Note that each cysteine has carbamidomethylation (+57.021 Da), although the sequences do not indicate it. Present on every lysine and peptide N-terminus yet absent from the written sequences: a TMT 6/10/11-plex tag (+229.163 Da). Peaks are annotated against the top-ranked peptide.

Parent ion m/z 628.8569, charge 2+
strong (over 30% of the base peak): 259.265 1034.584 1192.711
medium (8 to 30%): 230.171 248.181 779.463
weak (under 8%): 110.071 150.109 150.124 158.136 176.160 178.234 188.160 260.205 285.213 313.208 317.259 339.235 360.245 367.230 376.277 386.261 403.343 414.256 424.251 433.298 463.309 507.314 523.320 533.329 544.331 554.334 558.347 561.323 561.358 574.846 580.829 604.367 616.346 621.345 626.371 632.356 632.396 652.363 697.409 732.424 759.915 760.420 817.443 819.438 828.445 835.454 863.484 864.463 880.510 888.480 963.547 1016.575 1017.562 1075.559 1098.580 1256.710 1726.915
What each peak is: {"230.171": "whole tag", "376.277": "y1", "414.256": "b2-64", "433.298": "y2", "544.331": "y3-17", "561.323": "b3-64", "561.358": "y3", "632.396": "y4", "760.420": "b5-64", "779.463": "y5", "817.443": "b6-64", "863.484": "y6-17", "880.510": "y6", "1256.710": "prec"}
Possible sequences: {"M(ox)TFAQGK": "90%"}
Modifications: oxidation on M1; Theoretical neutral mass: 1255.7000 Da; Precursor error: -0.6 ppm; Explained intensity: 20%; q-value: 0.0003; Protein match: Putative glycosyltransferase YtcC (ytcC, O34413); Observed mass: 1255.699 Da; Order taken from the database: none

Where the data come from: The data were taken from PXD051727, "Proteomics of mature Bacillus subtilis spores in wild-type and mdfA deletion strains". The sample was prepared from Bacillus subtilis PY79. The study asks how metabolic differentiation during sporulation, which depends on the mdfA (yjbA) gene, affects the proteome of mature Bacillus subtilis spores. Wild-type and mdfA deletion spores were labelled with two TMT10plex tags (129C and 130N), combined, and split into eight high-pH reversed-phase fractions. Sample conditions: strain: PY79; material: mature spores; extract: high pH reversed-phase peptide fraction; fraction: 5. Digestion was done with trypsin. Run on Orbitrap Fusion.